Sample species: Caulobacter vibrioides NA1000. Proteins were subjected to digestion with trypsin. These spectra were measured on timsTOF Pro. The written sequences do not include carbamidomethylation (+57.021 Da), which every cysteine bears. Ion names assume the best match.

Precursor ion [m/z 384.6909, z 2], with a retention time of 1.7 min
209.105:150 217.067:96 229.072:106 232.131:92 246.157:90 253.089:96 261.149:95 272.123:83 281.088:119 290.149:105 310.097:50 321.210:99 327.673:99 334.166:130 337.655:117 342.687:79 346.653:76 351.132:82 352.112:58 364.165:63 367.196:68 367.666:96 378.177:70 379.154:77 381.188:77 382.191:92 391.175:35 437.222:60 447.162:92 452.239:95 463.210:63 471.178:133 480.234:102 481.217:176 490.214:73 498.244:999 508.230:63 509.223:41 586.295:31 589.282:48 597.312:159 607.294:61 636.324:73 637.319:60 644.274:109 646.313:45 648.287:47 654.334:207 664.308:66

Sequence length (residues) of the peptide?
The peptide has 7 residues.

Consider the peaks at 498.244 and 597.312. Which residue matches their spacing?
The residue mass of valine (V) is 99.068, which matches the gap of 99.068.

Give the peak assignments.
246.157 y2 | 498.244 y4 | 597.312 y5 | 654.334 y6 | 327.673 y6++ | 480.234 y4-H2O | 481.217 y4-NH3 | 636.324 y6-H2O | 272.123 GVD internal

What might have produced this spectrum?
NGVDHAR (95%)